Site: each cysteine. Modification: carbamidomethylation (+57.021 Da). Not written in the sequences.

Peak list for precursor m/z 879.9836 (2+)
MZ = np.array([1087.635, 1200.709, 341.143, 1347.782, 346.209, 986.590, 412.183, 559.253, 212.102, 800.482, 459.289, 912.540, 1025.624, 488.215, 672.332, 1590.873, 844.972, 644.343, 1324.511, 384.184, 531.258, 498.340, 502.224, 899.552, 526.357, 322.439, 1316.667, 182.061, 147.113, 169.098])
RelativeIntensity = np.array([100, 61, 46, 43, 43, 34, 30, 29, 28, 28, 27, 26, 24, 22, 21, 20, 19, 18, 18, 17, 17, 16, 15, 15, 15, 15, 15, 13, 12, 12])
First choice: APNEFLTSVVELIGAAK
Reliability: very strong, 99%
Modified residues: none
Formula: C80H131N19O25
Calculated mass: 1757.9564 Da
Matched intensity: 76%
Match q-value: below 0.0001
Order taken from the database: A1-P2, N3-E4, V10-L12, G14-A16
Peak identities: 147.113 y1, 346.209 y4, 459.289 y5, 800.482 y8, 899.552 y9, 986.590 y10, 1087.635 y11, 1200.709 y12, 1347.782 y13, 1590.873 y15, 169.098 b2, 412.183 b4, 559.253 b5, 672.332 b6, 531.258 a5, 644.343 a6, 212.102 internal-PN, 341.143 internal-PNE, 488.215 internal-PNEF

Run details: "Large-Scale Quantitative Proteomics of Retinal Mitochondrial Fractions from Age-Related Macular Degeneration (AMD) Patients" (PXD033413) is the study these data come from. Source species: Homo sapiens. Proteins were cut into peptides with trypsin. Instrument for these spectra: Orbitrap Fusion Lumos.